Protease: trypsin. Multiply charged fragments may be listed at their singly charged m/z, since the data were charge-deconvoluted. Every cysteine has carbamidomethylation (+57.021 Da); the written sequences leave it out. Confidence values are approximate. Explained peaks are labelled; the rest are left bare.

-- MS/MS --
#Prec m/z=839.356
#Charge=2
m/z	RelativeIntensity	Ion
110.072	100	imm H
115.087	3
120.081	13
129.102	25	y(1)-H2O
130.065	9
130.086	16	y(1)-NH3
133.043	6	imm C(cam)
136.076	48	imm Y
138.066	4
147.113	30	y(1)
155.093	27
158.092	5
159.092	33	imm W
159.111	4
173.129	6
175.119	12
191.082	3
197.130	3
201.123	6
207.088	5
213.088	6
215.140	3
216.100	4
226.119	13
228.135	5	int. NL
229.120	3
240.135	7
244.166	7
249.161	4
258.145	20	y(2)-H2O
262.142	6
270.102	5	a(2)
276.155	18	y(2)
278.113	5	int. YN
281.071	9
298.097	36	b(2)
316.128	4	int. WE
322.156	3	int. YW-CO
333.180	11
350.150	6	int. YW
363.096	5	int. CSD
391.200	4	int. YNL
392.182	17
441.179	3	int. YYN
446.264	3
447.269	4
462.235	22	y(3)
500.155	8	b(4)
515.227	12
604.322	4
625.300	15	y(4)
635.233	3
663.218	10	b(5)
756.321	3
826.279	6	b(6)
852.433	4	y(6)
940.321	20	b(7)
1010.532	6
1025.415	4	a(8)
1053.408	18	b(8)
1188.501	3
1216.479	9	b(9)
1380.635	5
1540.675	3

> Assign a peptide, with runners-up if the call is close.
HCSDYYNLYWEK, confident, 99%

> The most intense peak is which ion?
The peak at m/z 110.072 is the ion imm H, which here means the immonium ion of histidine.

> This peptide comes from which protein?
Protein aveugle (LOC118272086, A0A2H1W6H4, Spodoptera frugiperda), residues 37 to 48.

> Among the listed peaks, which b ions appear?
b2, b4, b5, b6, b7, b8 and b9.

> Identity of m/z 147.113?
At m/z 147.113: y(1), corresponding to the last residue (K), charge 1+.